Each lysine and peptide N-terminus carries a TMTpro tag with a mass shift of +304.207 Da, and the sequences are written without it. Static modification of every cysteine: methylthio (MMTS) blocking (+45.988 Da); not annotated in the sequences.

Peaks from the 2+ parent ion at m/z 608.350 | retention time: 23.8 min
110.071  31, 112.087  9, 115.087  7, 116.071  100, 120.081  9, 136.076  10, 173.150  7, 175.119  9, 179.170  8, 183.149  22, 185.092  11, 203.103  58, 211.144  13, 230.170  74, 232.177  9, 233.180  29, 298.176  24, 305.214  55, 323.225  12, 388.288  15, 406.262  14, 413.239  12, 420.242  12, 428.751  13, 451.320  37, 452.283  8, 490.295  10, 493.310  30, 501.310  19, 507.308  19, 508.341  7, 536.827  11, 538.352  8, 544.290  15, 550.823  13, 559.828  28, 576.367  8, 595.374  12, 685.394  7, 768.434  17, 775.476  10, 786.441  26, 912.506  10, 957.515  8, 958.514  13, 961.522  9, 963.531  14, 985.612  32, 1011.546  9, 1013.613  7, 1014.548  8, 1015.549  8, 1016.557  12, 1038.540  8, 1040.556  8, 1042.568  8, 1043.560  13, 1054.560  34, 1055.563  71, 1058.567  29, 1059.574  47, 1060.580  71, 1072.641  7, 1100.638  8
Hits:
  GRPSTPLSP - very likely
Modifications: only the fixed ones
Intensity explained: 32%
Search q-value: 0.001
Organism: Homo sapiens
Measured neutral mass: 1214.685 Da
Ion assignments:
116.071 y1
203.103 y2
305.214 cleaved tag
985.612 a7
786.441 b5-NH3
298.176 y3-H2O
501.310 b2-NH3
507.308 b7++
550.823 b8++
413.239 y4
185.092 y2-H2O
112.087 imm(R-NH3)
1100.638 b8
1013.613 b7
1072.641 a8
685.394 b4-NH3

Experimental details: The sample analysed here came from Homo sapiens. The sample: strain: LNCaP; material: nuclear lysate. Digested with trypsin. Instrument = Orbitrap Exploris 480; fragmentation = HCD.